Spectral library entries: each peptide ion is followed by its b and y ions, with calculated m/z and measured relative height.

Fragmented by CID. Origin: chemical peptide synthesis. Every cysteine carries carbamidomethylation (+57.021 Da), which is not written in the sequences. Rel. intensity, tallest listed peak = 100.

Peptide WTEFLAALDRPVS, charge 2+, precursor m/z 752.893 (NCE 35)
m/z 1203.6157 | i 100 | ann b10
m/z 686.3832 | i 94 | ann y6
m/z 828.4574 | i 94 | ann y8
m/z 573.2991 | i 90 | ann y5
m/z 700.3721 | i 83 | ann b12^2
m/z 932.4876 | i 37 | ann b8
m/z 757.4203 | i 36 | ann y7
m/z 941.5414 | i 32 | ann y9
m/z 458.2722 | i 32 | ann y4
m/z 302.1711 | i 27 | ann y3
m/z 819.4036 | i 24 | ann b7
m/z 677.3293 | i 24 | ann b5
m/z 1088.6099 | i 20 | ann y10
m/z 1217.6525 | i 20 | ann y11
m/z 1047.5145 | i 18 | ann b9
m/z 650.8379 | i 12 | ann b11^2
m/z 602.3115 | i 11 | ann b10^2
m/z 564.2453 | i 8 | ann b4
m/z 417.1768 | i 5 | ann b3
m/z 288.1343 | i 5 | ann b2
m/z 1318.7002 | i 2 | ann y12
m/z 609.3299 | i 2 | ann y11^2
m/z 379.2138 | i 1 | ann y7^2
m/z 471.2744 | i 1 | ann y9^2
m/z 1300.6685 | i 1 | ann b11
m/z 1399.7368 | i 1 | ann b12

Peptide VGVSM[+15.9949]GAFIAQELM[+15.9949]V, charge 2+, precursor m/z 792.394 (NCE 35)
m/z 706.3440 | i 100 | ann y6
m/z 878.4440 | i 96 | ann b9
m/z 949.4811 | i 43 | ann b10
m/z 765.3600 | i 39 | ann b8
m/z 1319.6664 | i 38 | ann b13
m/z 1077.5398 | i 35 | ann b11
m/z 966.4965 | i 31 | ann y8
m/z 635.3069 | i 30 | ann y5
m/z 819.4280 | i 28 | ann y7
m/z 618.2916 | i 26 | ann b7
m/z 1206.5823 | i 19 | ann b12
m/z 265.1216 | i 13 | ann y2
m/z 1094.5551 | i 10 | ann y10
m/z 507.2483 | i 9 | ann y4
m/z 378.2057 | i 8 | ann y3
m/z 1241.5905 | i 8 | ann y11
m/z 490.2330 | i 7 | ann b5
m/z 1328.6224 | i 5 | ann y12
m/z 1037.5336 | i 3 | ann y9
m/z 343.1976 | i 3 | ann b4
m/z 547.2545 | i 2 | ann b6
m/z 256.1656 | i 2 | ann b3
m/z 1466.7018 | i 1 | ann b14

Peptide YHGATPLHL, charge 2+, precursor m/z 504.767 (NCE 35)
m/z 708.4039 | i 100 | ann y7
m/z 301.1295 | i 87 | ann b2
m/z 439.2194 | i 62 | ann b8^2
m/z 423.2350 | i 35 | ann y8^2
m/z 740.3726 | i 21 | ann b7
m/z 269.1608 | i 13 | ann y2
m/z 479.2976 | i 13 | ann y4
m/z 358.1510 | i 10 | ann b3
m/z 580.3453 | i 7 | ann y5
m/z 429.1881 | i 6 | ann b4
m/z 530.2358 | i 5 | ann b5
m/z 651.3824 | i 5 | ann y6
m/z 382.2449 | i 2 | ann y3
m/z 240.1525 | i 1 | ann y4^2
m/z 877.4315 | i 1 | ann b8
m/z 627.2885 | i 1 | ann b6
m/z 370.6899 | i 1 | ann b7^2
m/z 845.4628 | i 1 | ann y8
m/z 314.1479 | i 1 | ann b6^2
m/z 326.1949 | i 1 | ann y6^2
m/z 215.0977 | i 1 | ann b4^2
m/z 290.6763 | i 1 | ann y5^2

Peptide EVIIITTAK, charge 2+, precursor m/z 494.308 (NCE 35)
m/z 533.3293 | i 100 | ann y5
m/z 420.2453 | i 80 | ann y4
m/z 646.4134 | i 33 | ann y6
m/z 759.4974 | i 23 | ann y7
m/z 380.2524 | i 11 | ann y7^2
m/z 229.1183 | i 7 | ann b2
m/z 319.1976 | i 6 | ann y3
m/z 342.2024 | i 4 | ann b3
m/z 455.2864 | i 3 | ann b4
m/z 568.3705 | i 2 | ann b5
m/z 669.4182 | i 1 | ann b6
m/z 218.1499 | i 1 | ann y2
m/z 147.1128 | i 1 | ann y1
m/z 841.5029 | i 1 | ann b8
m/z 429.7866 | i 1 | ann y8^2
m/z 858.5659 | i 1 | ann y8
m/z 770.4658 | i 1 | ann b7

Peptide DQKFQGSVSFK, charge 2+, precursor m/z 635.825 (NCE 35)
m/z 578.3115 | i 100 | ann y10^2
m/z 899.4622 | i 92 | ann y8
m/z 624.3351 | i 58 | ann y6
m/z 514.2822 | i 52 | ann y9^2
m/z 752.3937 | i 32 | ann y7
m/z 519.2562 | i 25 | ann b4
m/z 1027.5571 | i 23 | ann y9
m/z 381.2133 | i 21 | ann y3
m/z 244.0928 | i 13 | ann b2
m/z 567.3137 | i 12 | ann y5
m/z 562.7722 | i 12 | ann b10^2
m/z 480.2816 | i 12 | ann y4
m/z 489.2380 | i 11 | ann b9^2
m/z 294.1812 | i 11 | ann y2
m/z 647.3148 | i 10 | ann b5
m/z 1124.5371 | i 8 | ann b10
m/z 890.4366 | i 8 | ann b8
m/z 372.1878 | i 8 | ann b3
m/z 791.3682 | i 6 | ann b7
m/z 977.4687 | i 5 | ann b9
m/z 704.3362 | i 5 | ann b6
m/z 450.2347 | i 5 | ann y8^2
m/z 396.1878 | i 2 | ann b7^2
m/z 324.1610 | i 2 | ann b5^2
m/z 284.1605 | i 2 | ann y5^2
m/z 1155.6157 | i 1 | ann y10

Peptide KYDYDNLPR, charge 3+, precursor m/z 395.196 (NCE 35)
m/z 272.1717 | i 100 | ann y2
m/z 343.1450 | i 36 | ann b5^2
m/z 456.7085 | i 35 | ann b7^2
m/z 385.2558 | i 32 | ann y3
m/z 799.3257 | i 26 | ann b6
m/z 389.1981 | i 18 | ann y6^2
m/z 499.2987 | i 16 | ann y4
m/z 250.1530 | i 12 | ann y4^2
m/z 570.2559 | i 11 | ann b4
m/z 685.2828 | i 9 | ann b5
m/z 407.1925 | i 8 | ann b3
m/z 136.5895 | i 7 | ann y2^2
m/z 307.6665 | i 6 | ann y5^2
m/z 175.1190 | i 5 | ann y1
m/z 285.6316 | i 3 | ann b4^2
m/z 193.1315 | i 3 | ann y3^2
m/z 400.1665 | i 3 | ann b6^2
m/z 292.1656 | i 2 | ann b2
m/z 528.2433 | i 2 | ann y8^2
m/z 614.3256 | i 2 | ann y5
m/z 912.4098 | i 1 | ann b7
m/z 446.7116 | i 1 | ann y7^2
m/z 505.2349 | i 1 | ann b8^2
m/z 204.0999 | i 1 | ann b3^2
m/z 777.3890 | i 1 | ann y6

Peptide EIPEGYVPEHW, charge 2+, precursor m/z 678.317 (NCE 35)
m/z 557.2536 | i 100 | ann y9^2
m/z 568.2514 | i 23 | ann y4
m/z 788.3825 | i 7 | ann b7
m/z 1113.5000 | i 6 | ann y9
m/z 667.3198 | i 5 | ann y5
m/z 887.4046 | i 3 | ann y7
m/z 444.2060 | i 1 | ann y7^2
m/z 576.2720 | i 1 | ann b10^2
m/z 689.3141 | i 1 | ann b6
m/z 243.1339 | i 1 | ann b2
m/z 830.3832 | i 1 | ann y6
m/z 342.1561 | i 1 | ann y2
m/z 1014.4778 | i 1 | ann b9
m/z 1016.4472 | i 1 | ann y8
m/z 613.7957 | i 1 | ann y10^2
m/z 1151.5367 | i 1 | ann b10
m/z 526.2507 | i 1 | ann b5
m/z 469.2293 | i 1 | ann b4
m/z 205.0972 | i 1 | ann y1
m/z 471.1987 | i 1 | ann y3
m/z 885.4352 | i 1 | ann b8
m/z 334.1635 | i 1 | ann y5^2
m/z 340.1867 | i 1 | ann b3

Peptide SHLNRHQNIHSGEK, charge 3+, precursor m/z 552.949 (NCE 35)
m/z 716.8738 | i 100 | ann y12^2
m/z 755.8665 | i 52 | ann b13^2
m/z 660.3318 | i 29 | ann y11^2
m/z 225.0982 | i 28 | ann b2
m/z 494.2470 | i 17 | ann b8^2
m/z 437.2256 | i 15 | ann b7^2
m/z 456.7303 | i 12 | ann y8^2
m/z 420.2089 | i 11 | ann y4
m/z 745.3853 | i 10 | ann b6
m/z 525.2598 | i 10 | ann y9^2
m/z 670.3519 | i 10 | ann y6
m/z 373.1963 | i 10 | ann b6^2
m/z 691.3452 | i 8 | ann b12^2
m/z 452.2252 | i 8 | ann b4
m/z 784.3948 | i 8 | ann y7
m/z 338.1823 | i 7 | ann b3
m/z 785.4033 | i 6 | ann y13^2
m/z 226.6162 | i 6 | ann b4^2
m/z 912.4534 | i 5 | ann y8
m/z 603.3104 | i 4 | ann y10^2
m/z 662.8345 | i 4 | ann b11^2
m/z 333.1768 | i 3 | ann y3
m/z 1100.5708 | i 3 | ann b9
m/z 276.1554 | i 2 | ann y2
m/z 608.3263 | i 2 | ann b5
m/z 335.6796 | i 2 | ann y6^2
m/z 167.0921 | i 2 | ann y3^2
m/z 279.1375 | i 1 | ann y5^2
m/z 1049.5123 | i 1 | ann y9
m/z 557.2678 | i 1 | ann y5
m/z 987.4868 | i 1 | ann b8
m/z 392.7010 | i 1 | ann y7^2
m/z 1237.6298 | i 1 | ann b10

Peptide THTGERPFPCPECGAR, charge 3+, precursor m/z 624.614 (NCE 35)
m/z 817.3641 | i 100 | ann y14^2
m/z 766.8403 | i 38 | ann y13^2
m/z 239.1139 | i 13 | ann b2
m/z 592.2508 | i 13 | ann y5
m/z 592.2693 | i 13 | ann b10^2
m/z 595.7577 | i 8 | ann y10^2
m/z 689.3035 | i 5 | ann y6
m/z 473.6971 | i 4 | ann y8^2
m/z 340.1616 | i 3 | ann b3
m/z 341.6670 | i 3 | ann b6^2
m/z 526.2256 | i 3 | ann b5
m/z 463.2082 | i 3 | ann y4
m/z 738.3295 | i 2 | ann y12^2
m/z 673.8082 | i 2 | ann y11^2
m/z 779.3795 | i 2 | ann b7
m/z 390.1934 | i 2 | ann b7^2
m/z 926.4479 | i 2 | ann b8
m/z 512.2540 | i 1 | ann b9^2
m/z 849.3342 | i 1 | ann y7
m/z 849.3616 | i 1 | ann b15^2
m/z 705.3170 | i 1 | ann b12^2
m/z 463.7276 | i 1 | ann b8^2
m/z 682.3267 | i 1 | ann b6
m/z 1093.4553 | i 1 | ann y9
m/z 946.3870 | i 1 | ann y8
m/z 199.0951 | i 1 | ann b4^2
m/z 397.1830 | i 1 | ann b4
m/z 1023.5007 | i 1 | ann b9
m/z 785.3323 | i 1 | ann b13^2
m/z 813.8430 | i 1 | ann b14^2
m/z 425.1707 | i 1 | ann y7^2
m/z 303.1775 | i 1 | ann y3
m/z 640.7957 | i 1 | ann b11^2
m/z 232.1077 | i 1 | ann y4^2
m/z 345.1554 | i 1 | ann y6^2
m/z 175.1190 | i 1 | ann y1
m/z 1190.5082 | i 1 | ann y10
m/z 246.1561 | i 1 | ann y2

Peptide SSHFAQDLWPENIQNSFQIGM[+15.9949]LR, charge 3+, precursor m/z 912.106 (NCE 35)
m/z 831.9171 | i 100 | ann y14^2
m/z 1072.4846 | i 57 | ann b9
m/z 1122.0294 | i 26 | ann b19^2
m/z 880.4709 | i 19 | ann y7
m/z 967.5030 | i 16 | ann y8
m/z 763.3572 | i 15 | ann b13^2
m/z 1209.6045 | i 15 | ann y10
m/z 492.2599 | i 14 | ann y4
m/z 924.9567 | i 14 | ann y15^2
m/z 886.4053 | i 13 | ann b8
m/z 1081.5459 | i 12 | ann y9
m/z 827.3864 | i 12 | ann b14^2
m/z 605.3058 | i 10 | ann y10^2
m/z 605.3439 | i 10 | ann y5
m/z 733.4025 | i 10 | ann y6
m/z 1150.5402 | i 8 | ann b20^2
m/z 1280.5999 | i 8 | ann b22^2
m/z 1280.6237 | i 8 | ann y21^2
m/z 1065.4874 | i 8 | ann b18^2
m/z 1001.4581 | i 7 | ann b17^2
m/z 1103.0415 | i 5 | ann y18^2
m/z 541.2766 | i 5 | ann y9^2
m/z 1224.0579 | i 5 | ann b21^2
m/z 783.3907 | i 5 | ann y13^2
m/z 718.8694 | i 4 | ann y12^2
m/z 773.3213 | i 4 | ann b7
m/z 927.9239 | i 4 | ann b16^2
m/z 435.2384 | i 3 | ann y3
m/z 1322.6885 | i 3 | ann y11
m/z 1525.7070 | i 3 | ann b13
m/z 530.2358 | i 3 | ann b5
m/z 1212.0942 | i 3 | ann y20^2
m/z 661.8479 | i 3 | ann y11^2
m/z 981.4987 | i 3 | ann y16^2
m/z 1138.5601 | i 3 | ann y19^2
m/z 1298.5801 | i 3 | ann b11
m/z 1324.1398 | i 2 | ann y22^2
m/z 649.7936 | i 2 | ann b11^2
m/z 1039.0122 | i 2 | ann y17^2
m/z 484.2551 | i 2 | ann y8^2
m/z 585.2723 | i 2 | ann b10^2
m/z 459.1987 | i 2 | ann b4
m/z 1662.8268 | i 2 | ann y14
m/z 1436.7314 | i 2 | ann y12
m/z 367.2049 | i 2 | ann y6^2
m/z 706.8151 | i 2 | ann b12^2
m/z 1169.5375 | i 2 | ann b10
m/z 1412.6229 | i 2 | ann b12
m/z 658.2944 | i 2 | ann b6
m/z 288.2030 | i 1 | ann y2
m/z 312.1302 | i 1 | ann b3
m/z 387.1643 | i 1 | ann b7^2
m/z 303.1756 | i 1 | ann y5^2
m/z 1653.7656 | i 1 | ann b14
m/z 1565.7740 | i 1 | ann y13
m/z 1767.8085 | i 1 | ann b15
m/z 1854.8406 | i 1 | ann b16